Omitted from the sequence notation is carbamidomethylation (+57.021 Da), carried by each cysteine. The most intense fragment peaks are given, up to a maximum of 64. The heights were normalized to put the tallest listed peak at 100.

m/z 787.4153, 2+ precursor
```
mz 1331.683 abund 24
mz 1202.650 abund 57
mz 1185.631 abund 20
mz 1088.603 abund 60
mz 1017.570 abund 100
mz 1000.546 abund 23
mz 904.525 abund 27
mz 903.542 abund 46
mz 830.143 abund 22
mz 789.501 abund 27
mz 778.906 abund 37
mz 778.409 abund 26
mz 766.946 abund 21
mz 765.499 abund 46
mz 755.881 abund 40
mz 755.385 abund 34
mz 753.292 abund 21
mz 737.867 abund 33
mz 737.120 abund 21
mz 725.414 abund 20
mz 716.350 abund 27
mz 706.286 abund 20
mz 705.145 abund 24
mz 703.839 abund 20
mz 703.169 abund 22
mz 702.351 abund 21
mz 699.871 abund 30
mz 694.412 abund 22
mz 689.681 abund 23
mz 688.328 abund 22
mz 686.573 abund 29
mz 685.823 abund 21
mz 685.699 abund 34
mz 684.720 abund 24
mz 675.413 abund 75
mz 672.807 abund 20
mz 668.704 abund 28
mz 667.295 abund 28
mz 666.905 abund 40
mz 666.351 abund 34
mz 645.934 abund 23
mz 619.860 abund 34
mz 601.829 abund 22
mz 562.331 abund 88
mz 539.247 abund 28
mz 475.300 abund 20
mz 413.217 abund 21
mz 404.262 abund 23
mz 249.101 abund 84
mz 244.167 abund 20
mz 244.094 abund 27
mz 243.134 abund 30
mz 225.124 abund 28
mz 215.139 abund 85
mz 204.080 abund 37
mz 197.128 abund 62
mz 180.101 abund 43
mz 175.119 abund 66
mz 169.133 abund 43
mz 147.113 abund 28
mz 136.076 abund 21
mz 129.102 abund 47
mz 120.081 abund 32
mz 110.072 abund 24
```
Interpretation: ELENANDLLSATKR, probability 99%
Intensity explained: 40%; Cleavages seen: 9 of 13; Source protein: Nucleoprotein TPR (TPR, P12270); Organism: Homo sapiens; Neutral mass: 1572.816 Da; Order taken from the database: E1-L2, N6-L8, T12-K13
Marked peaks:
1017.570 y9
562.331 y5
215.139 a2
675.413 y6
175.119 y1
1088.603 y10
1202.650 y11
778.906 precursor-NH3++
666.351 y12++
243.134 b2
539.247 b5-H2O
225.124 b2-H2O
244.094 internal-EN
778.409 precursor-H2O++
1331.683 y12
404.262 y3
1000.546 y9-NH3
601.829 y11++
475.300 y4
1185.631 y11-NH3

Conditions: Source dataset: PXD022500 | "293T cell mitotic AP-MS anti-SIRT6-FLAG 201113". Source species: Homo sapiens. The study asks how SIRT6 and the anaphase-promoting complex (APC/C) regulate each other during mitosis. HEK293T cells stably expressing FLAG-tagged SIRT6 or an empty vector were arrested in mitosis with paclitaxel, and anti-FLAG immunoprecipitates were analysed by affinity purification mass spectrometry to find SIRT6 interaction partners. Sample details: strain: HEK293T; material: cells; treatment: paclitaxel (mitotic arrest); time: mitosis; medium: DMEM with 10% fetal bovine serum; extract: anti-FLAG immunoprecipitation, in-gel digest. Protease: trypsin. Acquired on Q Exactive HF with HCD.